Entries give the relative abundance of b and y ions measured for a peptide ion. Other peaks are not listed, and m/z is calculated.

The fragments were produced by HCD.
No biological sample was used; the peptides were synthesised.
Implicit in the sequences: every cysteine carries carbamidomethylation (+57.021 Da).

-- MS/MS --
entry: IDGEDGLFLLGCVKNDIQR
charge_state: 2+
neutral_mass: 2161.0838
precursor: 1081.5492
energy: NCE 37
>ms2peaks
175.119 210 (y1); 229.118 50 (b2);
286.140 240 (b3); 303.178 70 (y2);
415.182 60 (b4); 416.262 390 (y3);
531.289 80 (y4); 587.231 160 (b6);
645.331 190 (y5); 773.426 200 (y6);
872.495 160 (y7); 1032.526 170 (y8);
1089.547 999 (y9); 1202.631 779 (y10);
1315.715 529 (y11); 1462.783 470 (y12);
1632.889 80 (y14)

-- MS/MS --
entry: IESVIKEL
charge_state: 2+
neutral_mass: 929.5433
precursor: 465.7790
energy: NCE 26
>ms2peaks
132.102 210 (y1); 243.134 769 (b2);
261.145 20 (y2); 301.200 20 (y5 2+);
330.166 80 (b3); 389.239 280 (y3);
400.232 40 (b7 2+); 409.237 10 (y7 2+);
429.234 60 (b4); 502.324 230 (y4);
601.392 90 (y5); 670.413 70 (b6);
688.424 999 (y6); 799.456 220 (b7);
817.467 410 (y7)

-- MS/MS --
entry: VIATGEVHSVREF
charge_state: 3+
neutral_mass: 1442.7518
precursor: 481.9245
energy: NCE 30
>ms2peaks
166.086 460 (y1); 213.160 200 (b2);
226.119 30 (y3 2+); 284.197 20 (b3);
387.698 150 (y6 2+); 437.233 120 (y7 2+);
451.230 100 (y3); 501.754 40 (y8 2+);
530.265 230 (y9 2+); 550.298 70 (y4);
580.788 340 (y10 2+); 616.307 999 (y11 2+);
637.330 360 (y5); 672.849 120 (y12 2+);
774.389 350 (y6); 873.458 120 (y7);
1059.522 70 (y9)